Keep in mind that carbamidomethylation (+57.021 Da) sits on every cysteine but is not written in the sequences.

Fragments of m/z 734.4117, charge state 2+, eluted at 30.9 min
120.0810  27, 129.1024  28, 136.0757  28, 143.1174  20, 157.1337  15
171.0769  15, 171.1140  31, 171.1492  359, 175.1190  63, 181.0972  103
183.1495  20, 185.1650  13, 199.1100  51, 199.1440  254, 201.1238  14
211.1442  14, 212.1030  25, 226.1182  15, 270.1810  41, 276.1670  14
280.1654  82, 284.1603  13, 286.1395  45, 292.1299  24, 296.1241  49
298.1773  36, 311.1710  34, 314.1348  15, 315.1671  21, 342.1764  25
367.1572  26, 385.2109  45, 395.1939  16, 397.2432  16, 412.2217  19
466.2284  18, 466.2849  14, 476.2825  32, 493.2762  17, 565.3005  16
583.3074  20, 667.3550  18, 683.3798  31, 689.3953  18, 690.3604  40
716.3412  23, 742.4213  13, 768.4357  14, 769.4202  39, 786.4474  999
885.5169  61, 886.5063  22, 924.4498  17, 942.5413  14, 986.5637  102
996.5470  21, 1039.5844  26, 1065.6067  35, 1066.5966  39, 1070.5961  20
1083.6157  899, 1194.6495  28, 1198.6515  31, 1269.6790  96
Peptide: VVADPTVPNVTVTR (0.99)
Modified residues: none; Formula: C64H110N18O21; Bonds covered: 10 of 13; Source protein: Rho GDP-dissociation inhibitor 2 (Arhgdib, Q61599); Position in protein: 57-70; Peptide ends: one end was not made by the enzyme; Residues the ladder does not order: N9-V10, T11-V12
Labelled peaks:
internal VA-CO	143.1174
internal VA	171.1140
a2+	171.1492
y1+	175.1190
internal PT-H2O	181.0972
internal PT	199.1100
b2+	199.1440
internal TV	201.1238
internal PN	212.1030
b3+	270.1810
y2+	276.1670
internal PTV-H2O	280.1654
internal VAD	286.1395
internal DPT-H2O	296.1241
internal PTV	298.1773
internal VPN	311.1710
internal DPT	314.1348
internal NVT	315.1671
b4+	385.2109
internal TVPN	412.2217
y4+	476.2825
b6-H2O+	565.3005
b6+	583.3074
y6+	689.3953
y7-H2O+	768.4357
y7-NH3+	769.4202
y7+	786.4474
y8+	885.5169
y9+	986.5637
y10-H2O+	1065.6067
y10-NH3+	1066.5966
y10+	1083.6157
y11+	1198.6515
y12+	1269.6790

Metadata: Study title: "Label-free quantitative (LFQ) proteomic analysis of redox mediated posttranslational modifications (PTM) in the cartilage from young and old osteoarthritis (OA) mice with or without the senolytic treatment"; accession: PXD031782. The sample was sourced from Mus musculus. The protein sample was treated with trypsin for digestion. Measured on Q Exactive HF.